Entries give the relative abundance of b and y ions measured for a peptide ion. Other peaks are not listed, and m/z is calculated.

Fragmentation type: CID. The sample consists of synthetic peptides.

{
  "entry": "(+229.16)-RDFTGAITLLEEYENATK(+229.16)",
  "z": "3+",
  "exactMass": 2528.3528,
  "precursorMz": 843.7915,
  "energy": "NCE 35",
  "ms2": [[375.211, 1, "b4++"], [376.276, 16, "y1"], [386.271, 1, "b1"], [403.722, 1, "b5++"], [439.240, 4, "b6++"], [477.323, 31, "y2"], [495.782, 5, "b7++"], [501.298, 7, "b2"], [542.280, 1, "y7++"], [546.306, 17, "b8++"], [548.361, 19, "y3"], [602.848, 24, "b9++"], [648.367, 1, "b3"], [659.390, 33, "b10++"], [662.403, 38, "y4"], [663.343, 11, "y9++"], [723.911, 60, "b11++"], [749.414, 2, "b4"], [770.409, 3, "y11++"], [788.433, 100, "b12++"], [791.446, 32, "y5"], [806.436, 2, "b5"], [826.951, 2, "y12++"], [869.964, 41, "b13++"], [877.473, 4, "b6"], [934.486, 78, "b14++"], [954.509, 30, "y6"], [990.557, 8, "b7"], [991.507, 55, "b15++"], [1027.026, 62, "b16++"], [1077.549, 19, "b17++"], [1083.552, 16, "y7"], [1091.605, 4, "b8"], [1204.689, 8, "b9"], [1212.595, 16, "y8"], [1317.773, 6, "b10"], [1325.679, 5, "y9"], [1438.763, 1, "y10"], [1446.815, 3, "b11"], [1539.810, 1, "y11"], [1575.858, 2, "b12"]]
}

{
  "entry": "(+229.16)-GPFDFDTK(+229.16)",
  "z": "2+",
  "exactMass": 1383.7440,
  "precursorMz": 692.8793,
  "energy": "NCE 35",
  "ms2": [[287.192, 7, "b1"], [376.276, 7, "y1"], [477.323, 100, "y2"], [531.313, 4, "b3"], [549.787, 6, "y7++"], [592.350, 7, "y3"], [646.340, 93, "b4"], [739.419, 67, "y4"], [793.408, 4, "b5"], [854.446, 7, "y5"], [908.435, 88, "b6"], [1001.514, 2, "y6"], [1009.483, 3, "b7"], [1098.567, 13, "y7"]]
}

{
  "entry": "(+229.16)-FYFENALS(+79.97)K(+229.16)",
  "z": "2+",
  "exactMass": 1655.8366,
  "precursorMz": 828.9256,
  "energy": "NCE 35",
  "ms2": [[376.276, 100, "y1"], [377.239, 54, "b1"], [485.744, 14, "y6++"], [540.302, 31, "b2"], [543.274, 24, "y2"], [559.278, 18, "y7++"], [656.358, 9, "y3"], [687.370, 32, "b3"], [727.395, 36, "y4"], [816.413, 31, "b4"], [841.438, 10, "y5"], [930.456, 23, "b5"], [970.481, 5, "y6"], [1001.493, 37, "b6"], [1114.577, 40, "b7"], [1117.549, 14, "y7"], [1280.613, 10, "y8"], [1281.575, 12, "b8"]]
}